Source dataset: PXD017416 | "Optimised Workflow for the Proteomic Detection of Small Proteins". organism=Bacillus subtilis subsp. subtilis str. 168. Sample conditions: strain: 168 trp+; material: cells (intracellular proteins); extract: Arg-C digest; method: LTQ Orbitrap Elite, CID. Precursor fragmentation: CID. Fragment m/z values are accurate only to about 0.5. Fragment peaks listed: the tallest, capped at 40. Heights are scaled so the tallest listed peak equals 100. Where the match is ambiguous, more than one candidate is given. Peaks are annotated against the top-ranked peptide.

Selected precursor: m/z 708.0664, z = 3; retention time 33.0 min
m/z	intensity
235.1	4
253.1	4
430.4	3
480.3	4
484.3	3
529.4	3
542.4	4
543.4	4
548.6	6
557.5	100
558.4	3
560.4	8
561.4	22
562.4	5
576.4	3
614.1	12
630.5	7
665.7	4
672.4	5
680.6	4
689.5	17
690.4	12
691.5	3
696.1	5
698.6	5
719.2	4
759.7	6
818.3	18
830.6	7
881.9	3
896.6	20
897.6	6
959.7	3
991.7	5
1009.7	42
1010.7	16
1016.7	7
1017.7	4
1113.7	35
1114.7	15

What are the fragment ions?
ion	m/z
y4	529.4
y5	630.5
y6	759.7
y7	830.6
y8	959.7
y8++	480.3
y9	1016.7
y10	1113.7
y10++	557.5
y11++	614.1
y13++	719.2
y15++	818.3
b10	896.6
b11	1009.7
b11-H2O	991.7
b10 13C	897.6
b11 13C	1010.7
y9 13C	1017.7
y10 13C	1114.7

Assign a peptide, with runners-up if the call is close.
AGSGSKPTPLLPGEAETILKR (prob. 99%)